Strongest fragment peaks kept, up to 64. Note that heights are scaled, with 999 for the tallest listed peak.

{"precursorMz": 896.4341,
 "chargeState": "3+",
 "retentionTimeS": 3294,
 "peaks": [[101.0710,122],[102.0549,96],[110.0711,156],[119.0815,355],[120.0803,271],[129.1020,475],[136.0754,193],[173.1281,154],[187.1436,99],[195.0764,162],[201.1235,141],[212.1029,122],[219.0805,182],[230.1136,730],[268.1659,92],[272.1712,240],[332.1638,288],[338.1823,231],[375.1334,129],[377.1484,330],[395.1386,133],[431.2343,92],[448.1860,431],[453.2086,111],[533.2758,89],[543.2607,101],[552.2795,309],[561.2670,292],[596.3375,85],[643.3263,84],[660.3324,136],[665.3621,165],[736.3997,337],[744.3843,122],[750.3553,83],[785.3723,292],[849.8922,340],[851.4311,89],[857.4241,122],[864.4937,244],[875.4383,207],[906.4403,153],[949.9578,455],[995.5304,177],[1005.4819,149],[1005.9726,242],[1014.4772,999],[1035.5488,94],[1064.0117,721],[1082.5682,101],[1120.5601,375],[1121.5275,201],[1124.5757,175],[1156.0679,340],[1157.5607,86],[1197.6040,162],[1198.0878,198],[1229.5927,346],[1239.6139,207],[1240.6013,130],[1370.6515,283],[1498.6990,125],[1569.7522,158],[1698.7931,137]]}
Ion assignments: y2 at 338.18, y3 at 453.21, y4 at 552.28, y5 at 665.36, y6 at 736.40, y7 at 864.49, y8 at 995.53, y9 at 1124.58, y10 at 1239.61, y11 at 1370.65, y12 at 1498.70, y13 at 1569.75, y13(2+) at 785.37, y14 at 1698.79, y14(2+) at 849.89, y15(2+) at 906.44, y16(2+) at 949.96, y17(2+) at 1014.48, y18(2+) at 1064.01, y19(2+) at 1120.56, y20(2+) at 1156.07, y21(2+) at 1229.59, b2 at 230.11, b3 at 377.15, b4 at 448.19, b5 at 561.27, b6 at 660.33, y17-18(2+) at 1005.48, y17-17(2+) at 1005.97, b2-18 at 212.10, b5-18 at 543.26, b6-64 at 596.34, a5 at 533.28, internal SI-28 at 173.13, internal SI at 201.12, internal M(ox)A at 219.08, internal M(ox)AL at 332.16, internal QMD at 375.13, internal M(ox)ALV at 431.23, immonium Q at 101.07, immonium E at 102.05, immonium Y at 136.08
Rank 1: TQM(ox)ALVESIEAQMDEMKAIVDRY (99%)
PTMs: oxidation on M3
Formula: C113H187N29O40S3
Calculated mass: 2686.2652 Da
Error: +5.7 ppm
Intensity explained: 75%
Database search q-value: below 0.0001
Source protein: Aminoglycoside phosphotransferase domain-containing protein (Amuc_0030, B2UL88)
Location: 342-364
Measured neutral mass: 2686.280 Da
Order not fixed by the main ion series: T1-Q2, R22-Y23

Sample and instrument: Species: Akkermansia muciniphila ATCC BAA-835. The sample: strain: MucT (ATCC BAA-835); material: cells; medium: basal medium; treatment: vehicle control; time: 12 h. For digestion, trypsin was used. MS2 spectra: HCD, acquired on Orbitrap Exploris 480.